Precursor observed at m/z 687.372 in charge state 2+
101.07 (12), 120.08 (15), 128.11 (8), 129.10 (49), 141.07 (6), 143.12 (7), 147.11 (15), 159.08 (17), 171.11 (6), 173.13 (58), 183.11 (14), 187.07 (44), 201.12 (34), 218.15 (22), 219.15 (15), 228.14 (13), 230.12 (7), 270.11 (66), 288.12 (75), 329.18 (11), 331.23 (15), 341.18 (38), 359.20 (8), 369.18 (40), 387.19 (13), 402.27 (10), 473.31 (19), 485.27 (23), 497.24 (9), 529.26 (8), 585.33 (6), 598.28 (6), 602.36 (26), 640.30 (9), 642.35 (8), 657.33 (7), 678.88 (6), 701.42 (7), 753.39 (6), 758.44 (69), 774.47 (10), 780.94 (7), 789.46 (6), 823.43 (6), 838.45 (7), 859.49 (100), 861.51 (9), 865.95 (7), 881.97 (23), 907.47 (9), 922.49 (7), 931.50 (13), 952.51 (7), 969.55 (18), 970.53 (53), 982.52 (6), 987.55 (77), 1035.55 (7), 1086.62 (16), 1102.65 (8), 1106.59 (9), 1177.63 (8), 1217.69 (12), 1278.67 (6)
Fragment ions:
y1	147.11
y2	218.15
y3	331.23
y4	402.27
y5	473.31
y6	602.36
y7	701.42
y8	758.44
y9	859.49
y10	987.55
y11	1086.62
b2	187.07
b3	288.12
b4	387.19
y1-H2O	129.10
y2-NH3	201.12
y10-H2O	969.55
y10-NH3	970.53
y10-H2O²⁺	485.27
b3-H2O	270.11
b4-H2O	369.18
b5-H2O	497.24
b6-H2O	598.28
a2	159.08
a4	359.20
VQ internal	228.14
QT internal	230.12
TVQ internal	329.18
imm Q	101.07
Proposed peptides:
1. GETVQTGVEAALAK [99%]
Modifications: none
Chemical formula: C58H100N16O22
Calculated mass: 1372.7198 Da
Matched intensity: 70%
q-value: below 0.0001
Source protein: Protein-export membrane protein SecF (secF, A0A4V0YQS6)
Measured neutral mass: 1372.729 Da
Order not fixed by the main ion series: G1-E2

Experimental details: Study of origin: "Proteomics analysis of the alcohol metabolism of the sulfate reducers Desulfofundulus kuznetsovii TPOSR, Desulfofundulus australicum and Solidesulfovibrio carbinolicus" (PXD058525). Recorded for this sample: material: cells; genotype: wild type; treatment: electron donor: methanol; dose: 20 mM; medium: sulfate basal medium with cobalt and vitamin B12; time: mid-exponential phase. Proteolytic enzyme: trypsin. Fragmentation: HCD; instrument: Orbitrap Exploris 480.